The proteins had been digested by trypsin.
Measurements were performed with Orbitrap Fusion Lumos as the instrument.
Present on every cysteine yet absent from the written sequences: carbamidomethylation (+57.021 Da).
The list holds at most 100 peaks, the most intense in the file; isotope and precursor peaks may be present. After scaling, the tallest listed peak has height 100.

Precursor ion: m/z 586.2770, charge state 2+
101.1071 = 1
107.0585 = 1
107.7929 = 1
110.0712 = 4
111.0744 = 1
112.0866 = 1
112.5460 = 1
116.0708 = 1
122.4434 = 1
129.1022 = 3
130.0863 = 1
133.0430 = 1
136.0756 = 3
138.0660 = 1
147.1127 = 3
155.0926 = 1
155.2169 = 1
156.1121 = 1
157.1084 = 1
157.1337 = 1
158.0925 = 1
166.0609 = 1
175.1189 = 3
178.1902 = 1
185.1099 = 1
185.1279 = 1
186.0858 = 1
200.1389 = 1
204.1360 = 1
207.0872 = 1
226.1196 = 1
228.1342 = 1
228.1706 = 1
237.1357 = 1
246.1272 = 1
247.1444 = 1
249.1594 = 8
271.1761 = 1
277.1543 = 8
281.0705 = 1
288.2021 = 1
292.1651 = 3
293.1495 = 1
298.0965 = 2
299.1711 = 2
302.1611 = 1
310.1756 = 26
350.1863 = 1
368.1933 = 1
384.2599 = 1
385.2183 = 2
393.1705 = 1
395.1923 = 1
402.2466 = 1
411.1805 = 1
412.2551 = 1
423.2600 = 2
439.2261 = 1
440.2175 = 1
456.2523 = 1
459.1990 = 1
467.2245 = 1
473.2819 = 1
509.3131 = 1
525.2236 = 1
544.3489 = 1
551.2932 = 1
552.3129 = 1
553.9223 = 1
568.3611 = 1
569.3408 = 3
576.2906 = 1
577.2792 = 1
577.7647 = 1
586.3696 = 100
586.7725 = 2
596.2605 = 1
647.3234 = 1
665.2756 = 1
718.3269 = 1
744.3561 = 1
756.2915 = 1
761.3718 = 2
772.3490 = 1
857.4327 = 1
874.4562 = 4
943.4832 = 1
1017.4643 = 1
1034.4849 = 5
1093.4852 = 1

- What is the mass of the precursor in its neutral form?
  Mass (neutral) 1170.539 Da, computed as (m/z − 1.00728) × 2.

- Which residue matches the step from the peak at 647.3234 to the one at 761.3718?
  The two peaks differ by 114.0484; this matches asparagine (N), residue mass 114.0429.

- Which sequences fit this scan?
  HCLNACIQR
Probability: 0.95

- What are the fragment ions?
  110.0712 (immonium H), 111.0744 (immonium H M+1), 112.0866 (immonium R-NH3), 133.0430 (immonium C(cam)), 157.1084 (y1-H2O), 158.0925 (y1-NH3), 175.1189 (y1), 298.0965 (b2), 299.1711 (int(LNA)), 393.1705 (b3-H2O), 411.1805 (b3), 459.1990 (int(CLNA)), 525.2236 (b4), 576.2906 (y4), 577.7647 (p-NH3²⁺), 596.2605 (b5), 647.3234 (y5), 756.2915 (b6), 761.3718 (y6), 857.4327 (y7-NH3), 874.4562 (y7), 1017.4643 (y8-NH3), 1034.4849 (y8)

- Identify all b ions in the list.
  b2, b3, b4, b5 and b6.